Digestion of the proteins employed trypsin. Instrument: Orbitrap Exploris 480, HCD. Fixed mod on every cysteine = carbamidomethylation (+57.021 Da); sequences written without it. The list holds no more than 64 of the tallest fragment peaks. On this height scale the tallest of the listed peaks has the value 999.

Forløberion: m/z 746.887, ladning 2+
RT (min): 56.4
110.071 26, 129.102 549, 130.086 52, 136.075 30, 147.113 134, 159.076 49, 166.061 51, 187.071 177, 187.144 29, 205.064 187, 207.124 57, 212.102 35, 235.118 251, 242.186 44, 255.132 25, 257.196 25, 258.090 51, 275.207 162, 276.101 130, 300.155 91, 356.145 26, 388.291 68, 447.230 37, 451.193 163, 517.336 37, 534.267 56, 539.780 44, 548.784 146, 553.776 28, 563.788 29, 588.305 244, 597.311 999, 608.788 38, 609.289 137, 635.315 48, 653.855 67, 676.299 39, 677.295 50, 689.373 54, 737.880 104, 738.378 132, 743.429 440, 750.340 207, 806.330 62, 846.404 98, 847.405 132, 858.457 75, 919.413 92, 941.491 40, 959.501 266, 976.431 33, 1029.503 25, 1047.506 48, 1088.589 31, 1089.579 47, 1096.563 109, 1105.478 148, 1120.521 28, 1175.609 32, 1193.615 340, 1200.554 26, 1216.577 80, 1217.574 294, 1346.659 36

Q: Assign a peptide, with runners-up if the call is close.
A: DALPHTDPEEIKK (99%)

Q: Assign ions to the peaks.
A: {"597.311": "y10++", "129.102": "y1-H2O", "743.429": "y6", "1193.615": "y10", "959.501": "y8", "235.118": "int. PH", "588.305": "y10-H2O++", "750.340": "b7", "187.071": "b2", "451.193": "int. PHTD", "275.207": "y2", "1105.478": "b10", "548.784": "y9++", "147.113": "y1", "738.378": "parent-NH3++", "1096.563": "y9", "737.880": "parent-H2O++", "300.155": "b3", "858.457": "y7", "388.291": "y3", "653.855": "y11++", "207.124": "int. PH-CO", "534.267": "b5", "689.373": "y12++", "130.086": "y1-NH3", "159.076": "a2", "635.315": "b6", "242.186": "int. IK", "539.780": "y9-H2O++", "941.491": "y8-H2O", "517.336": "y4", "1346.659": "b12", "976.431": "b9", "1175.609": "y10-H2O", "110.071": "immonium H", "356.145": "int. PEE", "1200.554": "b11-H2O", "257.196": "y2-H2O"}

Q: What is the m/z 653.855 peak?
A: It is y11++ at m/z 653.855: the last 11 residues (LPHTDPEEIKK), charge 2+.

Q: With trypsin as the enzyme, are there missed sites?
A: 1, located after K12.

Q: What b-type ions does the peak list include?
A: b2, b3, b5, b6, b7, b9, b10 and b12.

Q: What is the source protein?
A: Malonyl CoA-acyl carrier protein transacylase (HMPREF2531_05406, A0A139KN53, Bacteroides intestinalis), residues 230 to 242; number of other genes with the same peptide: 1.